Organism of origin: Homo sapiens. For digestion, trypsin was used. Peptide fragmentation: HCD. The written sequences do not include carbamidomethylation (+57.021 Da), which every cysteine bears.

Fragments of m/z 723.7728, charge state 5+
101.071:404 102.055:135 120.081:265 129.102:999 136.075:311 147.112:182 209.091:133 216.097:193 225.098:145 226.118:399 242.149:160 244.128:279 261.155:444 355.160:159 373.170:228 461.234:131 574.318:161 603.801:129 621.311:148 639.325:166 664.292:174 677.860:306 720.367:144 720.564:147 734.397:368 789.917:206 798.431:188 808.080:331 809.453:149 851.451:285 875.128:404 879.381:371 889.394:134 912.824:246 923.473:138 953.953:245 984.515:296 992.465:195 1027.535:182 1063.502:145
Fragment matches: [(147.112, "y1 +K"), (261.155, "y2 +N"), (461.234, "y4 +AE"), (574.318, "y5 +L"), (621.311, "y10 2+"), (677.860, "y11 2+ +L"), (734.397, "y12 2+ +L"), (798.431, "y13 2+ +Q"), (1027.535, "y17 2+"), (851.451, "y21 3+"), (875.128, "y22 3+ +A"), (912.824, "y23 3+ +I"), (984.515, "y25 3+ +SQ"), (244.128, "b2 +DK"), (373.170, "b3 +E"), (664.292, "b5 +YQ"), (879.381, "b7 +SQ"), (992.465, "b8 +I"), (1063.502, "b9 +A"), (953.953, "b16 2+"), (923.473, "b23 3+"), (129.102, "y1-H2O"), (789.917, "y13-NH3 2+"), (226.118, "b2-H2O"), (355.160, "b3-H2O"), (720.367, "precursor-NH3 5+"), (216.097, "internal-QS"), (242.149, "internal-QI"), (101.071, "immonium Q"), (102.055, "immonium E"), (136.075, "immonium Y"), (720.564, "precursor-NH3 5+ isotope")]
Suggested sequence: DKEYQSQIALQEKESEIQLLKEHLCLAENK, probability 99%
Modifications: only the fixed ones | Error: -0.6 ppm | Matched intensity: 85% | Bonds covered: 17 of 29 | Protein match: Testis-specific gene 10 protein (TSGA10, Q9BZW7) | Precursor neutral mass: 3613.828 Da | Order taken from the database: D1-K2, Y4-Q5, S6-Q7, L10-K13, E14-E16, K21-H23, L24-C25, A27-E28